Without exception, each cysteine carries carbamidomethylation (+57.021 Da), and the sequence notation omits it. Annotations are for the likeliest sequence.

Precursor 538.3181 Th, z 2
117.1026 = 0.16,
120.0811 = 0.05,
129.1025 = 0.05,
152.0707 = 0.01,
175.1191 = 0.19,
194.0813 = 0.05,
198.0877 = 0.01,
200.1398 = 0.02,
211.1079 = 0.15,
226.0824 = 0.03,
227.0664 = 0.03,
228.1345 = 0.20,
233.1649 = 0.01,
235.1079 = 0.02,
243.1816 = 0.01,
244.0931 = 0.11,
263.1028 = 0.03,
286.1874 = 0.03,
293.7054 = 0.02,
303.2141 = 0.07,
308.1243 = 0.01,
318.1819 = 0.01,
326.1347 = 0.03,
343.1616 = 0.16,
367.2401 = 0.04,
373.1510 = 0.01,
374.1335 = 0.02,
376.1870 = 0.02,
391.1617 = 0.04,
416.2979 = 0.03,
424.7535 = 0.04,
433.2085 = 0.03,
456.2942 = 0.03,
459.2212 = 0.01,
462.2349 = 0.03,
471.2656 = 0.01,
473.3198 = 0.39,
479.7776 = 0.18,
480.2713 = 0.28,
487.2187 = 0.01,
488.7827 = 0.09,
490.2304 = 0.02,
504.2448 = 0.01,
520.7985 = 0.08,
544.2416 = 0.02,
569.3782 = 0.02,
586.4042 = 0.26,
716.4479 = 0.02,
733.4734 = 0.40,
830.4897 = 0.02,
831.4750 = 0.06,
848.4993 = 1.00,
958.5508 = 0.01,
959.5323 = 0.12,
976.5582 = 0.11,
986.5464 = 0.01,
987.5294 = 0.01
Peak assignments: Imm-F (120.0811) | y1 (175.1191) | a2 (200.1398) | b2-NH3 (211.1079) | b2 (228.1345) | int. DF-CO (235.1079) | int. QD (244.0931) | int. DF (263.1028) | y2-NH3 (286.1874) | y5²⁺ (293.7054) | y2 (303.2141) | int. FLG (318.1819) | b3-NH3 (326.1347) | b3 (343.1616) | y6²⁺ (367.2401) | int. DFL (376.1870) | int. QDF (391.1617) | y3 (416.2979) | y7²⁺ (424.7535) | int. DFLG (433.2085) | y4-NH3 (456.2942) | a4 (462.2349) | y4 (473.3198) | y8-H2O²⁺ (479.7776) | y8-NH3²⁺ (480.2713) | y8²⁺ (488.7827) | b4 (490.2304) | int. QDFL (504.2448) | y5-NH3 (569.3782) | y5 (586.4042) | y6-NH3 (716.4479) | y6 (733.4734) | y7-H2O (830.4897) | y7-NH3 (831.4750) | y7 (848.4993) | y8-H2O (958.5508) | y8-NH3 (959.5323) | y8 (976.5582)
Candidates, best first:
1) VQDFLGIKR: 70%
2) VQDFLGLKR: 30%

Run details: Taxonomy: Homo sapiens. Peptides were generated by digestion with trypsin. How were the ions fragmented? By HCD.